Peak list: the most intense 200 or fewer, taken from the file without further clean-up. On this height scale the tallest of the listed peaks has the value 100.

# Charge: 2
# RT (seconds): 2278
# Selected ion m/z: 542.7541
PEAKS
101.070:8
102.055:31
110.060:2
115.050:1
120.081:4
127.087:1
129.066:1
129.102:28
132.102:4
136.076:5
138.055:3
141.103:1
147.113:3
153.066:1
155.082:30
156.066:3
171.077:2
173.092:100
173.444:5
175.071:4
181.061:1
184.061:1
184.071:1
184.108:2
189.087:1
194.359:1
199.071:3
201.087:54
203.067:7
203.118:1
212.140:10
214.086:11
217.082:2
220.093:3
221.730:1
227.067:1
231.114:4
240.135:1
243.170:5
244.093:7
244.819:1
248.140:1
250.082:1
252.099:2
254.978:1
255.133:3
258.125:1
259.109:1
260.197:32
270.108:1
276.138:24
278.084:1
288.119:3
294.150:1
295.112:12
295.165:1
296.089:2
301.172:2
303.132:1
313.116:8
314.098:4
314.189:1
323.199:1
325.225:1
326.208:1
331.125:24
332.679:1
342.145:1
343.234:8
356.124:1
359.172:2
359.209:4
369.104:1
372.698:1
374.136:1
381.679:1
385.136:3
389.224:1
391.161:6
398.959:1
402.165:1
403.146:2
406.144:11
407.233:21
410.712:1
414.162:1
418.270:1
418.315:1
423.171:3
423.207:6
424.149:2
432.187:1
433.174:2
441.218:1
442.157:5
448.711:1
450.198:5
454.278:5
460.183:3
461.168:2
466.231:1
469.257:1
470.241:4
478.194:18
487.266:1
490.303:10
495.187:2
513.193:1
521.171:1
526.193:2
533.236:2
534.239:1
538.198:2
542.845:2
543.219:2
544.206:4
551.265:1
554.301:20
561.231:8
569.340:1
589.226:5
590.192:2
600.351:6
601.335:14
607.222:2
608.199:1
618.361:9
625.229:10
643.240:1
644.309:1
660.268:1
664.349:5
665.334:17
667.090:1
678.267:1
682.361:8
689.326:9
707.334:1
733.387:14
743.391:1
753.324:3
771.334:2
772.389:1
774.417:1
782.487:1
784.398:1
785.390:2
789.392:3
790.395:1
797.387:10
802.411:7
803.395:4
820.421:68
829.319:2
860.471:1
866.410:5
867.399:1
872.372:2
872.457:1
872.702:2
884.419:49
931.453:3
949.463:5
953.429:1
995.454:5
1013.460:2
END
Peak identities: [(101.070, "imm(Q)"), (102.055, "imm(E)"), (120.081, "imm(F)"), (132.102, "y1+"), (173.092, "a2+"), (201.087, "b2+"), (243.170, "y2-NH3+"), (260.197, "y2+"), (270.108, "b3-H2O+"), (288.119, "b3+"), (313.116, "internal SDQ-H2O"), (331.125, "internal SDQ"), (343.234, "y3-CH4SO+"), (385.136, "b4-H2O+"), (389.224, "y3-H2O+"), (391.161, "internal DQF"), (403.146, "b4+"), (407.233, "y3+"), (423.171, "internal QFM[Oxidation]"), (423.207, "internal FM[Oxidation]K"), (478.194, "internal SDQF"), (490.303, "y4-CH4SO+"), (513.193, "b5-H2O+"), (538.198, "internal DQFM[Oxidation]"), (551.265, "internal QFM[Oxidation]K"), (554.301, "y4+"), (618.361, "y5-CH4SO+"), (660.268, "b6-H2O+"), (665.334, "y5-NH3+"), (678.267, "b6+"), (682.361, "y5+"), (733.387, "y6-CH4SO+"), (797.387, "y6+"), (820.421, "y7-CH4SO+"), (866.410, "y7-H2O+"), (867.399, "y7-NH3+"), (884.419, "y7+"), (949.463, "y8-CH4SO+"), (995.454, "y8-H2O+"), (1013.460, "y8+")]
Assignment: AESDQFM[Oxidation]KL, 0.99
PTMs: oxidation on M7
Chemical formula: C46H73N11O17S
Calculated mass: 1083.4907 Da
Matched intensity: 59%
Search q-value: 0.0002
From protein: Kelch-like protein 31 (KLHL31, Q9H511)
Protein's organism: Homo sapiens
Observed mass: 1083.494 Da
Order not shown by the fragments: none

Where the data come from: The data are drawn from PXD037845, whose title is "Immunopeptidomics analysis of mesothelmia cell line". The sample was prepared from Homo sapiens. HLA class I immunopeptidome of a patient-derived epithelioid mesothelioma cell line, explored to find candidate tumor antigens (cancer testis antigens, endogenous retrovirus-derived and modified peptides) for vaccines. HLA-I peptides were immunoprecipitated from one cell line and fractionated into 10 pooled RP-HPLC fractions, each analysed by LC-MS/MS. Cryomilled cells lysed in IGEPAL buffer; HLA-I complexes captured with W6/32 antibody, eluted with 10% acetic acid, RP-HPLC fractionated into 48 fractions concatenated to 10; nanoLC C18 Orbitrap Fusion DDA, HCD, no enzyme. The analysis was done without digesting the sample with a protease. The mass spectrometer was Orbitrap Fusion.